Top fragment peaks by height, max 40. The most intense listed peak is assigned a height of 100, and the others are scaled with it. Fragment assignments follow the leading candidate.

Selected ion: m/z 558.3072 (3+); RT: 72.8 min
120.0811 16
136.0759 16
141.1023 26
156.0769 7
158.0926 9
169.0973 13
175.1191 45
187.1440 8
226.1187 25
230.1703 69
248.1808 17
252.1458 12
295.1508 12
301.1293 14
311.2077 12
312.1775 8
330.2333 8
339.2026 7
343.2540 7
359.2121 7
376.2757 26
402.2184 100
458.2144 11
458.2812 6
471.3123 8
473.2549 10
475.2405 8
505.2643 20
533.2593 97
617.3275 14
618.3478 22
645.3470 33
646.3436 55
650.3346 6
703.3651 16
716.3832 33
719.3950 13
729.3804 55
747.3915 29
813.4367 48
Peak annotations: 175.12 = y1, 312.18 = y2, 475.24 = y3, 645.35 = y5, 716.38 = y6, 813.44 = y7, 402.22 = b2, 533.26 = b3, 646.34 = b4, 747.39 = b5, 158.09 = y1-NH3, 295.15 = y2-NH3, 458.21 = y3-NH3, 729.38 = b5-H2O, 505.26 = a3, 618.35 = a4, 719.40 = a5, 141.10 = int PA-CO, 169.10 = int PA, 226.12 = int PAG, 301.13 = int YH, 339.20 = int LPAG, 136.08 = imm. Y, 230.17 = tag ion
Rank 1: (tmt)-GDMITLPAGIYHR
Estimated confidence: very high, 99%
Modified residues: a TMT 6/10/11-plex tag on the N-terminus; Elemental formula: C72[13C]4H122N19[15N]O20S; Precursor error: +1.7 ppm; Cleavages seen: 10 of 12; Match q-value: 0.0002; Protein: Acireductone dioxygenase (Adi1, Q99JT9); Protein positions: 122-134; Organism: Mus musculus; Observed mass: 1671.900 Da; Stretches of unproven order: G1-D2, G9-I10

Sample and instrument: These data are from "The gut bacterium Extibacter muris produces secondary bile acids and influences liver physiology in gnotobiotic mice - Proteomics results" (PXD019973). Sampled organism(s): Mus musculus. Recorded for this sample: material: liver. Proteolysis: trypsin. Instrument | Q Exactive HF.